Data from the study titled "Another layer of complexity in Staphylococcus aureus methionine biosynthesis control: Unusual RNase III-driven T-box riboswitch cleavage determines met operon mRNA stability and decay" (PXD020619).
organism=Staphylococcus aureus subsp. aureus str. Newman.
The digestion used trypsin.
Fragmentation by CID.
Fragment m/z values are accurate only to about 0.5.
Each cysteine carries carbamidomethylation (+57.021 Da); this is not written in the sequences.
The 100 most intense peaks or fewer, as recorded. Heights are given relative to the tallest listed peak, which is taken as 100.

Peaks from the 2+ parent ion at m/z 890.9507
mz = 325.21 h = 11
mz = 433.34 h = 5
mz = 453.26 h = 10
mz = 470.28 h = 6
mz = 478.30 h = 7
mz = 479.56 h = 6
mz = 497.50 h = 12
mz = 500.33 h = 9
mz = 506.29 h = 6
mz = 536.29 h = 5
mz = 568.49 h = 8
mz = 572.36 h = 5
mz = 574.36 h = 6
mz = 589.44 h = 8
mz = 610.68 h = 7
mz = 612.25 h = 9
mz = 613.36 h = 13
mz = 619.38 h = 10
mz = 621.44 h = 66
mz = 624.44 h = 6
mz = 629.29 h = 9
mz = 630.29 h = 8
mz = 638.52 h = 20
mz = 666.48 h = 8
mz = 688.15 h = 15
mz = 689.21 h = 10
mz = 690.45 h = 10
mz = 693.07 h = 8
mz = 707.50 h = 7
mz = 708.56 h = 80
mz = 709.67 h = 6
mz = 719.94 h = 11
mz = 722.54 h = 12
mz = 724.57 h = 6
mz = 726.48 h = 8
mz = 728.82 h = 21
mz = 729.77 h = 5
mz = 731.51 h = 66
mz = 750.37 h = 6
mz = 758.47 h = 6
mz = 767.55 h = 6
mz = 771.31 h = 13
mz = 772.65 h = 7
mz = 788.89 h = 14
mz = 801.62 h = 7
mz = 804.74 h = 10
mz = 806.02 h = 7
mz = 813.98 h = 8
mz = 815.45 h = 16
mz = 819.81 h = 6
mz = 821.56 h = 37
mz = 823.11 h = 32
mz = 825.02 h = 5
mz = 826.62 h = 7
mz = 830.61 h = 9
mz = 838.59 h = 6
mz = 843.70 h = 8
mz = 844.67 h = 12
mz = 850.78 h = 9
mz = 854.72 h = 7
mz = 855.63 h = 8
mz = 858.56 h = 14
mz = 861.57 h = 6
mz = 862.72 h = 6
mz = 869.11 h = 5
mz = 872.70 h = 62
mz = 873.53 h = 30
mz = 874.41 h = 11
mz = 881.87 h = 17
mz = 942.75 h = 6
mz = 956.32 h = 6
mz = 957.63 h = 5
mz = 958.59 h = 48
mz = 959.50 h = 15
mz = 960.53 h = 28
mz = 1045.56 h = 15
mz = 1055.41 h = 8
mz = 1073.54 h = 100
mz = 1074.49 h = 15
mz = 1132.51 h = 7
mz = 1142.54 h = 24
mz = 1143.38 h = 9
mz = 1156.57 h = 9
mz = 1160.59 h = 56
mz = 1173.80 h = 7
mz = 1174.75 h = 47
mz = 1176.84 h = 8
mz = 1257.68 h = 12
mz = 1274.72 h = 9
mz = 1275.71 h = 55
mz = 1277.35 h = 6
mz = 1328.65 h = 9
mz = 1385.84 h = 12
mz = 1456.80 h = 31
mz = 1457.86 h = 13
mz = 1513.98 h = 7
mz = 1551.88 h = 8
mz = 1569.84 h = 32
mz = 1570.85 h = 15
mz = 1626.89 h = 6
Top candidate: FGDSVTTDHISPAGAIGK[Label:13C(6)15N(2)] (very strong)
Precursor mass error: -0.8 ppm
Backbone bonds with an ion: 15 of 17
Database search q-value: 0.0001
From protein: Aconitate hydratase A (acnA, P63433)
Protein positions: 677-694
Species: Staphylococcus aureus
Measured neutral mass: 1779.887 Da
Identified fragments: y3 at 325.21, y5 at 453.26, a5 at 478.30, b5 at 506.29, b6-H2O at 589.44, y7 at 621.44, y13++ at 638.52, y14++ at 688.15, y8-H2O or b7-H2O at 690.45, y8 at 708.56, y8 isotope at 709.67, y15++ at 731.51, y16++ at 788.89, b17++ at 813.98, y9 at 821.56, precursor-H2O++ at 881.87, y10 at 958.59, y10 isotope at 959.50, b9 at 960.53, a10 at 1045.56, b10 or y11 at 1073.54, b11-H2O at 1142.54, b11-H2O isotope at 1143.38, b11 at 1160.59, y12 at 1174.75, b12 at 1257.68, y13 at 1275.71, b13 at 1328.65, b14 at 1385.84, b15 at 1456.80, b15 isotope at 1457.86, b16-H2O at 1551.88, b16 at 1569.84, b16 isotope at 1570.85, b17 at 1626.89